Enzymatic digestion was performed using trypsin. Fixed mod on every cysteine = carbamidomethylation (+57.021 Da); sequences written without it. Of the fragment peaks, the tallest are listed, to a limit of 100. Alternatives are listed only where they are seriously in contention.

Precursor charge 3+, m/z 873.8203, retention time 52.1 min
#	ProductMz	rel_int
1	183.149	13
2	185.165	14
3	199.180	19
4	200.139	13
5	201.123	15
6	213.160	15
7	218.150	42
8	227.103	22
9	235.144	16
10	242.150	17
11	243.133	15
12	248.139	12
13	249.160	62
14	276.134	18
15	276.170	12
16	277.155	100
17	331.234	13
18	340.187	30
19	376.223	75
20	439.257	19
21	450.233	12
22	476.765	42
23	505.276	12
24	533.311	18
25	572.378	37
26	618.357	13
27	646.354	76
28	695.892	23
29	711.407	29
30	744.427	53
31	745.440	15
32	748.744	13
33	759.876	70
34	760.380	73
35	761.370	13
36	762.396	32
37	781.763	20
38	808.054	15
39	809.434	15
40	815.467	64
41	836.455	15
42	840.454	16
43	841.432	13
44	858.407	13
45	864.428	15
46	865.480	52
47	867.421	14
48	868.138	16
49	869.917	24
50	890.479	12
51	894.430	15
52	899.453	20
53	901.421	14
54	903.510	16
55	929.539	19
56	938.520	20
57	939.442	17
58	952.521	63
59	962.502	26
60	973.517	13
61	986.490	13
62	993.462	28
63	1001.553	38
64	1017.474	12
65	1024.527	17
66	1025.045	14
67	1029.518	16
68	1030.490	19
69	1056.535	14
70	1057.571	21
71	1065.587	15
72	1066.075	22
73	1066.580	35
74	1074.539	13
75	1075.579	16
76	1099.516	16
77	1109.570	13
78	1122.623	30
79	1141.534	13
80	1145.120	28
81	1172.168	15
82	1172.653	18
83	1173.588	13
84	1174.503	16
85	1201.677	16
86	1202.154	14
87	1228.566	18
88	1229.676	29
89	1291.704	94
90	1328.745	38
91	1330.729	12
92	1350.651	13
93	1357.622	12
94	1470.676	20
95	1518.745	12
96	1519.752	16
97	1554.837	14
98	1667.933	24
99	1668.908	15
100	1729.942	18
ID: LYVLEGSKPIEVPELHAGDIGAIAK - 0.50 / LYVLEGSKPLEVPELHAGDIGAIAK - 0.50
Leucine and isoleucine cannot be told apart here.
What each peak is, assuming the first: 185.165 = int(VL-CO), 200.139 = y2-H2O, 201.123 = y2-NH3, 213.160 = int(VL), 218.150 = y2, 227.103 = int(PE), 242.150 = int(IGA), 243.133 = int(LE), 249.160 = a2, 277.155 = b2, 331.234 = y3, 340.187 = int(PIE), 376.223 = b3, 439.257 = int(PIEV), 476.765 = y10²⁺, 533.311 = y11²⁺, 572.378 = y6, 618.357 = b5, 646.354 = y13²⁺, 695.892 = y14²⁺, 744.427 = y8, 748.744 = y22³⁺, 762.396 = b7, 815.467 = y9, 865.480 = y17²⁺, 868.138 = precursor-NH3³⁺, 929.539 = y18²⁺, 938.520 = b17²⁺, 952.521 = y10, 1001.553 = y20²⁺, 1024.527 = b19²⁺, 1057.571 = y21-NH3²⁺, 1065.587 = y11, 1066.075 = y21²⁺, 1066.580 = y21²⁺+i, 1122.623 = y22²⁺, 1145.120 = b22²⁺, 1172.168 = y23²⁺, 1201.677 = a11, 1229.676 = b11, 1291.704 = y13, 1328.745 = b12, 1554.837 = b14, 1667.933 = b15, 1729.942 = y17